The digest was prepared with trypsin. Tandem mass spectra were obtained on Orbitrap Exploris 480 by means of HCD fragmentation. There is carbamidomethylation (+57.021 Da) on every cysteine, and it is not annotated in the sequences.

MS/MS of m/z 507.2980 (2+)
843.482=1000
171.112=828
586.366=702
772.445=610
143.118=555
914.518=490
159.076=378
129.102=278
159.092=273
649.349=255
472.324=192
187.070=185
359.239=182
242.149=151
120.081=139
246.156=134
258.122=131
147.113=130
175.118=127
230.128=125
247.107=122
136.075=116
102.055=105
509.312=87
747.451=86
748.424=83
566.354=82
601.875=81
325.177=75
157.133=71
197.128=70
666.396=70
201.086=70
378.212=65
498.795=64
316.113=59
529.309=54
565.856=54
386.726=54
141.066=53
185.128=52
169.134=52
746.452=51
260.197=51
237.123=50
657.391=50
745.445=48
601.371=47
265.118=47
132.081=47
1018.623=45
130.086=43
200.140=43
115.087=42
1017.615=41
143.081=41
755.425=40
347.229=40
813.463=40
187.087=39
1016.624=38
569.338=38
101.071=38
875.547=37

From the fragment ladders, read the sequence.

The precursor sits at m/z 507.2980 with charge 2+, so the neutral mass is 1012.581 Da.

y ladder as read from the C-terminus, with water plus a proton (19.018) as the base:
y1 175.118: +156.100 = R
y2 246.156: +71.038 = A
y3 359.239: +113.083 = L/I
y4 472.324: +113.085 = L/I
y5 586.366: +114.042 = N
y6 772.445: +186.079 = W
y7 843.482: +71.037 = A
y8 914.518: +71.036 = A
Delta (MH+ - last y): 99.07 = V

b ions read from the N-terminal end; the starting point is a proton (1.007):
b2 171.112: +170.105 = maybe A + V, or G + L/I; order not shown
b3 242.149: +71.037 = A

The spectrum matches VAAWNLLAR, whose calculated mass is 1012.582 Da. Caveat: nothing in these steps tells L from I.

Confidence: 99%
Peak identities: internal AA-CO (115.087), internal AA (143.081), a2 (143.118), internal LA-CO (157.133), immonium W (159.092), b2 (171.112), y1 (175.118), internal LA (185.128), internal AW-CO (230.128), b3 (242.149), y2 (246.156), internal AW (258.122), y3 (359.239), y6-NH3^2 (378.212), y6^2 (386.726), y4 (472.324), y5-NH3 (569.338), y5 (586.366), y6-NH3 (755.425), y6 (772.445), y7 (843.482), y8 (914.518)